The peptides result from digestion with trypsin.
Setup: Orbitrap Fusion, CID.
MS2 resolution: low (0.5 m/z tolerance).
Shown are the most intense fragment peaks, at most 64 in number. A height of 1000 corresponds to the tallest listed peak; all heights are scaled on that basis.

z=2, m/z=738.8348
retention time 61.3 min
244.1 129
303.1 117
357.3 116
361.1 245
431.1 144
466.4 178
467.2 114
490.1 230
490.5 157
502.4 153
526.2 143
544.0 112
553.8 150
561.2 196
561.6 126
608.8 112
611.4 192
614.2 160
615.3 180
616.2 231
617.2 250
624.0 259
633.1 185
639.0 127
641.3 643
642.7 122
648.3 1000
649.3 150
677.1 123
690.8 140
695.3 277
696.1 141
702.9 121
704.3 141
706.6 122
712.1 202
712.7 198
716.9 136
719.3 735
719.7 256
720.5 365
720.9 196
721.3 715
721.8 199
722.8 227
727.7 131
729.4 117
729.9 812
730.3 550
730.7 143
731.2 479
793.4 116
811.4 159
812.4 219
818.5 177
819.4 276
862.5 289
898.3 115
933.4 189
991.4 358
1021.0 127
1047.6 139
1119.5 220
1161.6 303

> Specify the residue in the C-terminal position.
Arginine (R).

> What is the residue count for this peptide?
Peptide length = 14 residues.

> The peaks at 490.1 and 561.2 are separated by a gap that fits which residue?
The residue matching the gap of 71.1 is alanine (A), residue mass 71.0.

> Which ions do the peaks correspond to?
648.3 -> y6, 729.9 -> prec-18(2+), 719.3 -> y7, 641.3 -> b6-18, 1161.6 -> y12, 361.1 -> y3, 490.1 -> y4, 561.2 -> y5, 933.4 -> y9, 818.5 -> y8, 811.4 -> b8-18, 649.3 -> y6+i, 526.2 -> b5-18, 1047.6 -> y10, 898.3 -> b9-18, 467.2 -> y9(2+), 544.0 -> b5 or y11-18(2+)

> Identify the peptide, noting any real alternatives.
1) EWGGNDVASAESVR [almost certain, 99%]

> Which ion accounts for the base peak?
The peak at m/z 648.3 is y6: the last 6 residues (SAESVR), charge 1+.

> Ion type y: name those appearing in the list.
y3, y4, y5, y6, y7, y8, y9, y10 and y12.

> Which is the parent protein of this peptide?
Queuosine salvage protein (AB1Y20_018399, A0AB34JPU9), residues 196 to 209.